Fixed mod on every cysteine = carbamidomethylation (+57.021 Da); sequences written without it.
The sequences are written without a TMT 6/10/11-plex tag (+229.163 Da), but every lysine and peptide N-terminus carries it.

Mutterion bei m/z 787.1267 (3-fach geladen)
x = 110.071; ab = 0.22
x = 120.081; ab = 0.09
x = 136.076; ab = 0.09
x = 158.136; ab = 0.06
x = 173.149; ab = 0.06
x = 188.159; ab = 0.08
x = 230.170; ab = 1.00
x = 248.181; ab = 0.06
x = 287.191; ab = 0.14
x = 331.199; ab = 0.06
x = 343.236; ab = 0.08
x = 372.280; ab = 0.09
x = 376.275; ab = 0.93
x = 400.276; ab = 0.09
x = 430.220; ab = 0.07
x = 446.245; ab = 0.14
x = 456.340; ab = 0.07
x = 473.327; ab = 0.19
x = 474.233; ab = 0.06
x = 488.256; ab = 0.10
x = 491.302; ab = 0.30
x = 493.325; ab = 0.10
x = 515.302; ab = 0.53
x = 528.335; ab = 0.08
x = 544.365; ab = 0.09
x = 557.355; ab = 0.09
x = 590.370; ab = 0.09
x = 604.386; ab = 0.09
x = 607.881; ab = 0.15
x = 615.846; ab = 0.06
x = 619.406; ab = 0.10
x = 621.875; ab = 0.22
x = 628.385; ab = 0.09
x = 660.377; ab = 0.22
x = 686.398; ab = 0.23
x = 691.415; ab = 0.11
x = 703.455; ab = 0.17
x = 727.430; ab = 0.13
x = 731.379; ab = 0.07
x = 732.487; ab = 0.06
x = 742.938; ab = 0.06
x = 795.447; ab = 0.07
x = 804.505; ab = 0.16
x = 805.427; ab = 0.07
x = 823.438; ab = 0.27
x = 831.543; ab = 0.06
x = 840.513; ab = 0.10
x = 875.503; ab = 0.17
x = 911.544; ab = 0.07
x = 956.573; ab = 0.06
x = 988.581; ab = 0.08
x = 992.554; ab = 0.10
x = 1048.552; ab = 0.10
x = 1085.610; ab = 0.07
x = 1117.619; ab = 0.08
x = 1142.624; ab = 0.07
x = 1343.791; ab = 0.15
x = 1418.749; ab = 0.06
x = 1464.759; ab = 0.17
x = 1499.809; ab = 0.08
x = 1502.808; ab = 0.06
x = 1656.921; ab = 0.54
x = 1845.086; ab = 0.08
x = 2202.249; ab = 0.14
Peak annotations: 376.275 = y1, 491.302 = y2, 590.370 = y3, 703.455 = y4, 875.503 = y6, 988.581 = y7, 1117.619 = y8, 1845.086 = y12, 287.191 = b1, 400.276 = b2, 515.302 = b3, 628.385 = b4, 493.325 = b5^2, 557.355 = b6^2, 621.875 = b7^2, 686.398 = b8^2, 742.938 = b9^2, 1656.921 = b11, 992.554 = b14^2, 372.280 = a2, 230.170 = tag ion
Candidates:
#1 GLDIKQEELGDLVDK (prob. 99%)
Error: -1.4 ppm | Matched intensity: 54% | Bond coverage: 13 of 14 | From protein: Huntingtin-interacting protein 1 (HIP1, O00291) | Position in protein: 771-785 | Species: Homo sapiens | Order not fixed by the main ion series: G10-D11

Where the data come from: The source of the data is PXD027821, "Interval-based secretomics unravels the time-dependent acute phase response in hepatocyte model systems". The sample comes from Homo sapiens. Recorded for this sample: material: secretome (cell culture supernatant). Proteolytic enzyme: trypsin. The mass spectrometer was Q Exactive.